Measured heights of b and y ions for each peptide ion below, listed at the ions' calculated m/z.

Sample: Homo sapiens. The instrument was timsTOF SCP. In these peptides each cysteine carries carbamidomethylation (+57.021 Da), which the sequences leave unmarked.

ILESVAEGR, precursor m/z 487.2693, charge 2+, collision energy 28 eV
232.140 26 y2+
356.218 31 b3+
361.183 60 y3+
432.220 43 y4+
443.250 17 b4+
531.289 31 y5+
542.318 32 b5+
618.321 88 y6+
747.363 100 y7+
860.447 21 y8+

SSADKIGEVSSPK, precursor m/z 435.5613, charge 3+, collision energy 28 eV
244.166 71 y2+
331.198 90 y3+
418.230 80 y4+
517.298 100 y5+
602.314 53 b6+
609.322 47 y12++
703.362 78 y7+
816.446 84 y8+

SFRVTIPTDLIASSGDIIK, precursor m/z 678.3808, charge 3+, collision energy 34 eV
260.197 69 y2+
360.200 100 y7++
373.281 49 y3+
451.758 14 b8++
545.329 37 y5+
565.814 48 b10++
566.316 41 y11++
591.325 43 b5+
632.361 37 y6+
665.367 74 y13++
704.409 42 b6+
719.393 62 y7+
790.430 52 y8+
903.515 28 y9+
1017.536 26 b9+
1131.626 12 y11+

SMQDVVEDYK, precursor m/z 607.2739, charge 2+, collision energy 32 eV
310.176 52 y2+
347.138 58 b3+
425.203 28 y3+
462.165 51 b4+
554.246 100 y4+
561.234 46 b5+
653.314 91 y5+
660.302 47 b6+
752.383 32 y6+
867.409 39 y7+
995.468 33 y8+

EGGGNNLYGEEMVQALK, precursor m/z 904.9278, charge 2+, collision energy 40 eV
415.157 38 b5+
459.293 48 y4+
529.200 37 b6+
558.361 39 y5+
642.284 29 b7+
689.401 37 y6+
805.348 100 b8+
1004.508 23 y9+
1167.571 36 y10+

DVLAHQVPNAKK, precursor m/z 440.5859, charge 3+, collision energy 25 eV
215.103 40 b2+
328.187 5 b3+
460.288 28 y4+
461.267 100 y8++
496.785 52 y9++
553.327 60 y10++
557.341 53 y5+
656.409 31 y6+
664.341 28 b6+
763.410 13 b7+
784.468 24 y7+
921.526 26 y8+

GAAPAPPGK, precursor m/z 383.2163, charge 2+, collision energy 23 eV
301.187 33 y3+
398.240 100 y4+
469.277 40 y5+
566.330 58 y6+
637.367 55 y7+

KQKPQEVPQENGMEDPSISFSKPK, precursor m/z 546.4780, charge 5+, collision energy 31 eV
244.166 66 y2+
257.161 52 b2+
305.687 59 b5++
372.261 37 y3+
385.256 69 b3+
419.743 82 b7++
447.258 75 y8++
459.293 45 y4+
468.269 80 b8++
495.785 100 y9++
532.298 40 b9++
553.298 7 y10++
606.361 52 y5+
610.367 30 b5+
653.841 51 b11++
682.352 55 b12++
683.340 63 y12++
693.393 48 y6+
739.410 49 b6+
806.477 40 y7+
838.478 93 b7+
869.907 53 b15++
893.509 58 y8+
990.562 82 y9+
1105.589 29 y10+